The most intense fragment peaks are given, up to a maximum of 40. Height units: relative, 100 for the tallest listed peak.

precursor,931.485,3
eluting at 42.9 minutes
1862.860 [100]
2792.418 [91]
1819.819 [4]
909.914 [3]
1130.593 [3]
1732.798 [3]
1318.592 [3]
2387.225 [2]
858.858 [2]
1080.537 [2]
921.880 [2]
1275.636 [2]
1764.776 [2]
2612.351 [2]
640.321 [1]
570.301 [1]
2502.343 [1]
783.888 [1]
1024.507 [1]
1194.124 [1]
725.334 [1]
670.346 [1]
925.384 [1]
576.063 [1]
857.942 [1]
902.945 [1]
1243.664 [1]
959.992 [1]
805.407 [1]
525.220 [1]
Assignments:
mz,ion
725.334,y13^2
902.945,y16^2
1080.537,y19^2
2387.225,y21
1194.124,y21^2
2612.351,y23-17
2792.418,precursor
Proposed peptide: YEIQVNKLEILGDSDAEKFPMQPK
Confidence in the match: 0.60
Precursor neutral mass: 2791.433 Da

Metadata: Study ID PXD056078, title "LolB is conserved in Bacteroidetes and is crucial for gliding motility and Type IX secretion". Sample organism: Flavobacterium johnsoniae. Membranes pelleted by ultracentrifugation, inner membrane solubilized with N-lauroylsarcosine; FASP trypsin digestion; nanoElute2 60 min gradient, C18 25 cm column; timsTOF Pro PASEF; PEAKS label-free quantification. Digested with trypsin. Instrument | timsTOF Pro.